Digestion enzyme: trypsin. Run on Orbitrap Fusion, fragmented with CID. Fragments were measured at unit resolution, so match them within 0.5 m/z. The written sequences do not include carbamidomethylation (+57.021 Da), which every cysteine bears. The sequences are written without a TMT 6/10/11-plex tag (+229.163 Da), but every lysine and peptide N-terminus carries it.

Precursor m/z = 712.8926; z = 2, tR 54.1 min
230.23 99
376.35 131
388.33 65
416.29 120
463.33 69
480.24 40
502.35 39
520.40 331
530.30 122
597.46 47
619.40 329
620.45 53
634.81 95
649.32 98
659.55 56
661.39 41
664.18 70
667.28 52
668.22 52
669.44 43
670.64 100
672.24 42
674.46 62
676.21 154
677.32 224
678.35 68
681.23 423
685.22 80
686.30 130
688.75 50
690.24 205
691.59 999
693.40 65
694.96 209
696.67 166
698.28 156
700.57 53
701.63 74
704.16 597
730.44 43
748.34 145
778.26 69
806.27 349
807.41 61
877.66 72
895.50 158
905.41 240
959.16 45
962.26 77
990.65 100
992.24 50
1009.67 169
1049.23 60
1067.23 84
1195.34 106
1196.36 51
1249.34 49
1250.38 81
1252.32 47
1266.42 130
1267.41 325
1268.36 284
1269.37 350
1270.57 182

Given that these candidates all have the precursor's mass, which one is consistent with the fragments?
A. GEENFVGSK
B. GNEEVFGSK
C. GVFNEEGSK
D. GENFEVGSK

GENFEVGSK, choice D. Series b and y, matched ions: 11 for A, 10 for B, 8 for C and 14 for D.

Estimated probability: 99%
Assignments: 704.16 -> p-H2O(2+), 806.27 -> b5, 520.40 -> y3, 619.40 -> y4, 905.41 -> b6, 677.32 -> b4, 1009.67 -> y7, 895.50 -> y6, 748.34 -> y5, 376.35 -> y1, 530.30 -> b3, 416.29 -> b2, 649.32 -> a4, 463.33 -> y2, 678.35 -> b4 isotope, 388.33 -> a2, 807.41 -> b5 isotope, 620.45 -> y4 isotope, 730.44 -> y5-H2O